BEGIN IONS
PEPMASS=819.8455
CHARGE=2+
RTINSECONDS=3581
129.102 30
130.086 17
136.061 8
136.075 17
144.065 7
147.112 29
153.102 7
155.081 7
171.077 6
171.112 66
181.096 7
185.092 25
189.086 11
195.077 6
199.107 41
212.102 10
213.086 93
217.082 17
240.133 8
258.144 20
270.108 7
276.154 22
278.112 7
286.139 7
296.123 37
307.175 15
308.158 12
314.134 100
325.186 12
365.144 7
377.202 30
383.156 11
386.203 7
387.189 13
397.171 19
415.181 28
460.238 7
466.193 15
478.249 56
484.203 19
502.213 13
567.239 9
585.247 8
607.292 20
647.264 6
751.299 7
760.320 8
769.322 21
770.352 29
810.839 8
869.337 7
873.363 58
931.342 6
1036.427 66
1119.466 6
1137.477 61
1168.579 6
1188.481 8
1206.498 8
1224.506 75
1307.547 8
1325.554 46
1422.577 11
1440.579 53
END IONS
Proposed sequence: TPDTSTYCYETTEK (99%)
Chemical formula: C69H103N15O29S; Precursor mass error: -0.1 ppm; Share of listed intensity explained: 87%; Bonds covered: 13 of 13; Neutral mass: 1637.676 Da; Stretches of unproven order: none
Identified fragments:
129.102,y1-H2O
130.086,y1-NH3
136.075,imm(Y)
147.112,y1
171.077,internal TS-H2O
171.112,a2
181.096,b2-H2O
185.092,internal PD-CO
189.086,internal TS
199.107,b2
213.086,internal PD
217.082,internal DT
258.144,y2-H2O
276.154,y2
286.139,a3
296.123,b3-H2O
314.134,b3
377.202,y3
387.189,a4
397.171,b4-H2O
415.181,b4
460.238,y4-H2O
478.249,y4
484.203,b5-H2O
502.213,b5
585.247,b6-H2O
607.292,y5
760.320,y13-H2O(2+)
769.322,y13(2+)
770.352,y6
810.839,prec-H2O(2+)
869.337,b8
873.363,y7
1036.427,y8
1119.466,y9-H2O
1137.477,y9
1206.498,y10-H2O
1224.506,y10
1307.547,y11-H2O
1325.554,y11
1422.577,y12-H2O
1440.579,y12

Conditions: Organisms in this study: Macaca mulatta and Rattus norvegicus. Experimental condition: material: dorsolateral prefrontal cortex; time: 25.3 years of age; age group: aged; extract: heat-stable fraction, total lysate (unenriched). Digest: trypsin. The spectra were recorded on Q Exactive.